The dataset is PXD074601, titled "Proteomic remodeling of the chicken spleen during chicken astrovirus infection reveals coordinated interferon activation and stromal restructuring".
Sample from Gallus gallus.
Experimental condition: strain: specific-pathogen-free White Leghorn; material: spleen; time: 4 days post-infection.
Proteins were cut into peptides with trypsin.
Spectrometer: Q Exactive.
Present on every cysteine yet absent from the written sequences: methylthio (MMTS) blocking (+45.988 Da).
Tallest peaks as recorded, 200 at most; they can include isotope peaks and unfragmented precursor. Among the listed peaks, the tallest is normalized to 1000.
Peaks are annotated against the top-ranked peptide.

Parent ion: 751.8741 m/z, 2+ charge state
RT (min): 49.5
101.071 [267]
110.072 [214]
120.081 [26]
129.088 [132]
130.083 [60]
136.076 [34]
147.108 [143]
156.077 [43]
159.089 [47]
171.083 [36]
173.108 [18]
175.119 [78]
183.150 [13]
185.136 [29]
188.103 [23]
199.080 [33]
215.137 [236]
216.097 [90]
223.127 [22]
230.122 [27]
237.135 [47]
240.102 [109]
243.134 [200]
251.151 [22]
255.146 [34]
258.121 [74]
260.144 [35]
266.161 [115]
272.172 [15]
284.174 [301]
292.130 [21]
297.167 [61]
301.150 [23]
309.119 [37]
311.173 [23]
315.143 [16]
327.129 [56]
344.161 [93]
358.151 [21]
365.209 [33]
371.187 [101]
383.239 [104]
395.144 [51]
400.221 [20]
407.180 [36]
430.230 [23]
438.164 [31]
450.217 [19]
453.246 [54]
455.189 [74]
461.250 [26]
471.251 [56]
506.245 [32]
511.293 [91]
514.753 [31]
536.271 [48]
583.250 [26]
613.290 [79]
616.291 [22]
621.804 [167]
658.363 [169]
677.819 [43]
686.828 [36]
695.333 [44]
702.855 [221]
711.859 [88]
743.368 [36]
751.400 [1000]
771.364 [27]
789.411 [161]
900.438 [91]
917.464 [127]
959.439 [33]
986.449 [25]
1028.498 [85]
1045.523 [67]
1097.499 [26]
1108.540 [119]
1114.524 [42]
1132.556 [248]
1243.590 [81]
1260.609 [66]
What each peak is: y2 +HK at 284.174, y3 +V at 383.239, y4 +Q at 511.293, y5 +F at 658.363, y6 +M at 789.411, y7 +Q at 917.464, y8 +Q at 1045.523, y9 +S at 1132.556, y10 +Q at 1260.609, y11^2 +E at 695.333, b2 +IE at 243.134, b3 +Q at 371.187, y2-H2O at 266.161, y7-NH3 at 900.438, y8-NH3 at 1028.498, y8-NH3^2 at 514.753, y9-H2O at 1114.524, y10-NH3 at 1243.590, y10-H2O^2 at 621.804, y11-NH3^2 at 686.828, a2 at 215.137, p-NH3^2 at 743.368, internal QS-CO at 188.103, internal QS at 216.097, internal VH at 237.135, internal MFQV at 506.245, Q immonium at 101.071, H immonium at 110.072, F immonium at 120.081
Best hit: IEQSQQMFQVHK
Reliability: 0.99
Modified residues: none | Molecular formula: C65H103N19O20S | Error: -0.7 ppm | Matched intensity: 48% | Cleavages seen: 10 of 11 | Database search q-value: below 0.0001 | Protein match: ADP ribosylation factor interacting protein 1 (ARFIP1, A0A1D5P997) | Species: Gallus gallus | Neutral mass: 1501.734 Da | Stretches of unproven order: H11-K12